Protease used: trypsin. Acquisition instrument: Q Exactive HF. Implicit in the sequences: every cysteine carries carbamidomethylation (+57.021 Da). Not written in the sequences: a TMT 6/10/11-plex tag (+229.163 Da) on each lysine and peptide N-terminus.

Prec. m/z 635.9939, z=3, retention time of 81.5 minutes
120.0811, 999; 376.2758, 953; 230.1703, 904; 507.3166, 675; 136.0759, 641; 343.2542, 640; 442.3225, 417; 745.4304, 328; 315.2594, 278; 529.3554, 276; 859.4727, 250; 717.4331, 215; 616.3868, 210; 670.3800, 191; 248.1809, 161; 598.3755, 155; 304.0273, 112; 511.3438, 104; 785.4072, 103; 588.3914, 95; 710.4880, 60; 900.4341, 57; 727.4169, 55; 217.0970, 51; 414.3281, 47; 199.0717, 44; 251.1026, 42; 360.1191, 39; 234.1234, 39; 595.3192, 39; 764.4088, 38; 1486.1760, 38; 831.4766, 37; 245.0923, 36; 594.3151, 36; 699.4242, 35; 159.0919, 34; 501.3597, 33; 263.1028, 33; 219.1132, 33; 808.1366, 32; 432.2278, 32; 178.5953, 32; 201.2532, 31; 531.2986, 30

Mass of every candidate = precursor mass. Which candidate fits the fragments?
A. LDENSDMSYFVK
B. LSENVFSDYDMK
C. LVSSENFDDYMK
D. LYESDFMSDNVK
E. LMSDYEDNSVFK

Candidate C.

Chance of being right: 99%
Identified fragments:
imm F	120.0811
y1	376.2758
whole tag	230.1703
y2	507.3166
imm Y	136.0759
b1	343.2542
b2	442.3225
b5	745.4304
a1	315.2594
b3	529.3554
b6	859.4727
a5	717.4331
b4	616.3868
y3	670.3800
b4-H2O	598.3755
b3-H2O	511.3438
y4	785.4072
a4	588.3914
y5	900.4341
b5-H2O	727.4169
a2	414.3281
a6	831.4766
a3	501.3597
internal-FD	263.1028